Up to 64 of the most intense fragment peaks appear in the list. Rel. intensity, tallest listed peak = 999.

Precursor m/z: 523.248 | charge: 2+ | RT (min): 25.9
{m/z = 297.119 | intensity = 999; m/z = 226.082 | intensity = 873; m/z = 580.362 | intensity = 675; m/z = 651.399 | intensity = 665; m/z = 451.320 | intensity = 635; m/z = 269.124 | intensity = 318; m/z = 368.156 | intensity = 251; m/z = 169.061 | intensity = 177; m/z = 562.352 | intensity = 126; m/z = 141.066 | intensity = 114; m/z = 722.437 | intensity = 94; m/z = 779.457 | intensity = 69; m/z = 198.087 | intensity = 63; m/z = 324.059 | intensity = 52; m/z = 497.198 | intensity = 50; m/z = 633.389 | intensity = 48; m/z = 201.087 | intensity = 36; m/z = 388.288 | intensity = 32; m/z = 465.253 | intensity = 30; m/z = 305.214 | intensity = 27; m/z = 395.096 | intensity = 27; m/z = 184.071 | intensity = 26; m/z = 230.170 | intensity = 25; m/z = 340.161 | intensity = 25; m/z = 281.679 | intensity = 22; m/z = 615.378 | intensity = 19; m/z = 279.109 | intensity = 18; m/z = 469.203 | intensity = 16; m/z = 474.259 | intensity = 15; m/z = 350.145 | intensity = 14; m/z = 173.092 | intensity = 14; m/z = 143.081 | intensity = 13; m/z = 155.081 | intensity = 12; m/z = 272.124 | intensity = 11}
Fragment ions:
* 143.081 = int. AA
* 169.061 = b2-H3PO4
* 173.092 = int. AE-CO
* 201.087 = int. AE
* 226.082 = b3-H3PO4
* 272.124 = int. AAE
* 297.119 = b4-H3PO4
* 305.214 = intact tag
* 324.059 = b3
* 368.156 = b5-H3PO4
* 395.096 = b4
* 451.320 = y1
* 474.259 = parent-H3PO4²⁺
* 497.198 = b6-H3PO4
* 562.352 = y2-H2O
* 580.362 = y2
* 633.389 = y3-H2O
* 651.399 = y3
* 722.437 = y4
* 779.457 = y5
ID: (+42.01)-S(+79.97)GGAAEK(+304.21) (99%)
Molecular formula: C34[13C]7H70N9[15N]2O18P; Backbone bonds with an ion: 5 of 6; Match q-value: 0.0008

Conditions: Sampled organism(s): Homo sapiens. Sample conditions: run type: fraction series; extract: Fe-NTA phosphopeptide enrichment; fraction: 18. Protein cleavage by trypsin. Instrument: Orbitrap Ascend (fragmentation by HCD).